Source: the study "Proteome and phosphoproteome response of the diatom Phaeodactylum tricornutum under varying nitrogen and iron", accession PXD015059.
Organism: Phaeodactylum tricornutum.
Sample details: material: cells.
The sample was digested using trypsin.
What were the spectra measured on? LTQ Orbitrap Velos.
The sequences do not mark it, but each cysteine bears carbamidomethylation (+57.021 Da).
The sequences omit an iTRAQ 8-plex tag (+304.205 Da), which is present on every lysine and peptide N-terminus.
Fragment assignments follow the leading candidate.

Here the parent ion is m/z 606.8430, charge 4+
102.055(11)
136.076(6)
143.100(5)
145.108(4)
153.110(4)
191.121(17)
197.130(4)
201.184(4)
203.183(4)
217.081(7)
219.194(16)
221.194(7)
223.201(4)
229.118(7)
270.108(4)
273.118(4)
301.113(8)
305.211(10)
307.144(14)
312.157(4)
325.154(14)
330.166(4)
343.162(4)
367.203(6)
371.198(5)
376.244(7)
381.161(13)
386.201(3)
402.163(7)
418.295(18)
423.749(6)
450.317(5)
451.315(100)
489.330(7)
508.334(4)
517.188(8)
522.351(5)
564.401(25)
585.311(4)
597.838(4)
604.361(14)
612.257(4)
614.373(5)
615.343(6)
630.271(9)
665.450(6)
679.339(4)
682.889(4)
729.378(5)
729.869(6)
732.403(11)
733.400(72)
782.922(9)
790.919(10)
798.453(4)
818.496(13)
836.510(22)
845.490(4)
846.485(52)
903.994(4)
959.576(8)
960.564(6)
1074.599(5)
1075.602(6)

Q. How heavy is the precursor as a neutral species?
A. Applying (m/z − 1.00728) × 4 yields 2423.343 Da.

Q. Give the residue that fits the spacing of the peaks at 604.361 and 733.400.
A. Taking the difference yields 129.039, in agreement with glutamate (E), residue mass 129.043.

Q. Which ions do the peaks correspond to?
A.
  102.06 E immonium
  217.08 int(DT)
  229.12 int(ID)
  273.12 int(GNT)
  301.11 int(AND)
  305.21 intact tag
  312.16 int(IDT-18)
  330.17 int(IDT)
  343.16 int(NDI)
  386.20 int(IGNT)
  402.16 int(DTAN)
  418.30 b1
  451.32 y1
  489.33 b2
  564.40 y2
  604.36 b3
  665.45 y3
  733.40 b4
  818.50 y5-18
  836.51 y5
  846.49 b5
  959.58 b6
  1074.60 b7
  1075.60 b7 13C

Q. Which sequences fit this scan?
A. LAN(deam)EIIDTANDIGNTIK
Match probability: 0.99
Alternatives: -

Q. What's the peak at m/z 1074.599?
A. The ion b7 accounts for m/z 1074.599: the first 7 residues (LANEIID), charge 1+.

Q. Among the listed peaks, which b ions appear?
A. b1, b2, b3, b4, b5, b6 and b7.

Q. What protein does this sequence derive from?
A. Small ribosomal subunit protein uS7c (rps7, A0T0K5), residues 120 to 136.

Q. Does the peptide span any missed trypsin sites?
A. No.